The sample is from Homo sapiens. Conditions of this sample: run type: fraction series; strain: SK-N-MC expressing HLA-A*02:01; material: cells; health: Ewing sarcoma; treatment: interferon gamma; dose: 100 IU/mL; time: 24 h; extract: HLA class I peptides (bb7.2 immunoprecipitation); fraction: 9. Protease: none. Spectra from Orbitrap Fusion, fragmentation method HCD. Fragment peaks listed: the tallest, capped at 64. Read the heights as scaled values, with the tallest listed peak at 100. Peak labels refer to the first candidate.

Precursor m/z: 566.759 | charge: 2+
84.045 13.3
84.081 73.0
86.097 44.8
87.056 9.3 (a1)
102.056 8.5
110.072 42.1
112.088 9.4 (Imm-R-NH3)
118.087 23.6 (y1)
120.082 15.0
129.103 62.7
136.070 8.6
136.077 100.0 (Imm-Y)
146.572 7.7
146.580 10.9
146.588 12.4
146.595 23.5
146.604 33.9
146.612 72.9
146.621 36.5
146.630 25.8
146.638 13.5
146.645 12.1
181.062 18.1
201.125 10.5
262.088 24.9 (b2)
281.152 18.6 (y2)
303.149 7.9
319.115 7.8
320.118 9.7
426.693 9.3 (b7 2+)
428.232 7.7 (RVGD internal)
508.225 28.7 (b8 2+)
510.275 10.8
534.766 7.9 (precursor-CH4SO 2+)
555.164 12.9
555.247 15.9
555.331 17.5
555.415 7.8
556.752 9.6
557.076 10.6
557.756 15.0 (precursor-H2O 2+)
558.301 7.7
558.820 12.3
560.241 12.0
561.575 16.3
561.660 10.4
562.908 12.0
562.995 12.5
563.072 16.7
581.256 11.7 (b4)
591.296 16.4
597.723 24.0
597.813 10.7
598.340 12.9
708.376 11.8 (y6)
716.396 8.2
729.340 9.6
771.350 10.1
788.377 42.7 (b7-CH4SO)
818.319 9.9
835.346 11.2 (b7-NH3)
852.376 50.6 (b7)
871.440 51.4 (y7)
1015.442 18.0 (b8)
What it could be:
  NM[Oxidation]YRVGDYV | high, 99%
Molecular formula: C49H73N13O16S | Share of listed intensity explained: 34% | Bond coverage: 5 of 8 | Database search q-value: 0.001 | Neutral mass: 1131.503 Da | Stretches of unproven order: N1-M2, V5-D7